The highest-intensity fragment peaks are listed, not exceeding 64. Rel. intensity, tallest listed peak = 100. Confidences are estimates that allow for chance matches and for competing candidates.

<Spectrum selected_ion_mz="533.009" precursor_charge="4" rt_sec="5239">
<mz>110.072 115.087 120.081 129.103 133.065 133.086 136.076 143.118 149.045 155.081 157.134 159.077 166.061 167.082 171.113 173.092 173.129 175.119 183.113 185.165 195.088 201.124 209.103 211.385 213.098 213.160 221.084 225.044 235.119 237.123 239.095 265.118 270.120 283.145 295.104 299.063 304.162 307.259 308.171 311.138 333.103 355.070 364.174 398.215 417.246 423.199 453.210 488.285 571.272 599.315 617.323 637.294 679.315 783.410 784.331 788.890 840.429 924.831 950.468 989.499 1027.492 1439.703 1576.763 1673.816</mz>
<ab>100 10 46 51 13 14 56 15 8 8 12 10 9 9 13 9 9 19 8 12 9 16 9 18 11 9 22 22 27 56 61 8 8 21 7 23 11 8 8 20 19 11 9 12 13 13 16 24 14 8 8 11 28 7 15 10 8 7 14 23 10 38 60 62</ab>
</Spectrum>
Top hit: VAHVDDM[Oxidation]PNALSALSDLHAH, 90%
Chemical formula: C90H141N27O31S | Backbone bonds with an ion: 7 of 19 | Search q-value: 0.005 | Protein: Hemoglobin subunit alpha (HBA1, P69905) | Measured neutral mass: 2128.007 Da | Order not shown by the fragments: V1-A2, V4-D6, P8-L11, S12-L14, S15-L17, H18-H20
Annotated peaks:
H immonium	110.07
a2	143.12
b2	171.11
y2-H2O	209.10
b3	308.17
y3	364.17
b6	637.29
y6	679.32
b7	784.33
y9	950.47

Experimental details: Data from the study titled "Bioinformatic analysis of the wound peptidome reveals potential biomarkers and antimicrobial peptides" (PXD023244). Material from Homo sapiens was analysed. The study characterizes the low molecular weight peptidome of human wound fluids (sterile acute drainage fluid after mastectomy, and dressing fluid from non-infected and infected facial skin graft wounds) to find biomarkers and antimicrobial peptides. Which protease was used? None; the peptides were measured undigested.